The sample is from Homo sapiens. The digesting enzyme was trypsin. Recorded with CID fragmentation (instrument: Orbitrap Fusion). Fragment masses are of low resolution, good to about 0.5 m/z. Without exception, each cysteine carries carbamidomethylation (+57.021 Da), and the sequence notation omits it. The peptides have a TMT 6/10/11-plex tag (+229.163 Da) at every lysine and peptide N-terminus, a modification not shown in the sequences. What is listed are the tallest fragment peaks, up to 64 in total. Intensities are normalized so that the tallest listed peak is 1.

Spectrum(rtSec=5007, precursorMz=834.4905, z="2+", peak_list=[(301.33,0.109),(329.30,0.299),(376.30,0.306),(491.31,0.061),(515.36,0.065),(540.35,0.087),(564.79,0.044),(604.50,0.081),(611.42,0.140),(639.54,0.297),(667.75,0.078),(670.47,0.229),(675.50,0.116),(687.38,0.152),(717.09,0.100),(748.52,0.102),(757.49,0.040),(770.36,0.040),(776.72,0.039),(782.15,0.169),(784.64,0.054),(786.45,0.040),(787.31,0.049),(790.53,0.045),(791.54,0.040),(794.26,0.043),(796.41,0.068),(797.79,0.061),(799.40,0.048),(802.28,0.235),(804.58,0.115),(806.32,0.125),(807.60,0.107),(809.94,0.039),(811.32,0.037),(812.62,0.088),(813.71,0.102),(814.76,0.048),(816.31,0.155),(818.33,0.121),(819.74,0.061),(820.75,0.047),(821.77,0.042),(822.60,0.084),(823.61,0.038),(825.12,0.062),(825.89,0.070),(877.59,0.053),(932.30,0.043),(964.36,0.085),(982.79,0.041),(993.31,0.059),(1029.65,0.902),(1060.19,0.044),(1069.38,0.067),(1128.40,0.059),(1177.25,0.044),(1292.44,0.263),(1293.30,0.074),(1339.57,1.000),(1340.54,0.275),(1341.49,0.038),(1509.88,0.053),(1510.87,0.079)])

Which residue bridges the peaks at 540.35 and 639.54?
They sit 99.19 apart, and that matches valine (V) (residue mass 99.07).

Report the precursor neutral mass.
1666.966 Da; that is (m/z − 1.00728) times 2.

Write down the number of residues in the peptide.
Its length is 11 residues.

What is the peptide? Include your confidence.
VPNVPQEALDK [high]

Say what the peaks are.
  1339.57 y_10
  1029.65 y_7
  376.30 y_1
  329.30 b_1
  639.54 b_4
  1340.54 y_10 iso1
  670.47 y_10 2+
  611.42 a_4
  675.50 y_4
  804.58 y_5
  301.33 a_1
  540.35 b_3
  604.50 y_3
  515.36 y_7 2+
  491.31 y_2
  564.79 y_8 2+
  786.45 y_5-H2O

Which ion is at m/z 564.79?
The ion observed at m/z 564.79 is y_8 2+. It represents the last 8 residues (VPQEALDK), charge 2+.

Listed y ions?
y1, y2, y3, y4, y5, y7, y8 and y10.

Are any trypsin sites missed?
No missed cleavages.